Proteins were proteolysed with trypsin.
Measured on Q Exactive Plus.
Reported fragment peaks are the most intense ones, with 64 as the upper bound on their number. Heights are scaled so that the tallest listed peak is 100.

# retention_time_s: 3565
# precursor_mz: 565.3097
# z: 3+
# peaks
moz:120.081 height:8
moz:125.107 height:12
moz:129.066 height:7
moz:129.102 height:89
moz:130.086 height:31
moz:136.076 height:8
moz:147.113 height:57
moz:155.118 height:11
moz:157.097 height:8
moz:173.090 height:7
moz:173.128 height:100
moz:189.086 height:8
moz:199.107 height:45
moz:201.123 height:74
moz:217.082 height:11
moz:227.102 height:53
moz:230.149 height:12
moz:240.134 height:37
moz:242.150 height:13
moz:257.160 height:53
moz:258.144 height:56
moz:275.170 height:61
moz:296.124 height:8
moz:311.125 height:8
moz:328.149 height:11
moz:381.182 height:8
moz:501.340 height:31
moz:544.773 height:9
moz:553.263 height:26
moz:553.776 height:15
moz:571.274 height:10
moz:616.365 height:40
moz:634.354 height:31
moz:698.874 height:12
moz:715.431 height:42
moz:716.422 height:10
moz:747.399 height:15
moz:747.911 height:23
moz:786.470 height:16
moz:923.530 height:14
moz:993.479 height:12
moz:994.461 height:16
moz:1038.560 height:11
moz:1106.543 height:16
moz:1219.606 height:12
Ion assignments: y1 = 147.113, y2 = 275.170, y4 = 501.340, y5 = 616.365, y6 = 715.431, y7 = 786.470, y8 = 923.530, y9 = 1038.560, y11++ = 634.354, y12++ = 698.874, y13++ = 747.399, b2 = 201.123, y1-H2O = 129.102, y1-NH3 = 130.086, y2-H2O = 257.160, y2-NH3 = 258.144, a2 = 173.128, internal PE-CO = 199.107, internal PE = 227.102, internal TK = 230.149, internal IQ = 242.150, internal PET = 328.149, internal PETKD = 571.274
Proposed peptides:
- LSPETKDHAVDLIQK, confident
Mods: none
Molecular formula: C74H124N20O25
Intensity explained: 76%
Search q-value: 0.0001
Observed mass: 1692.907 Da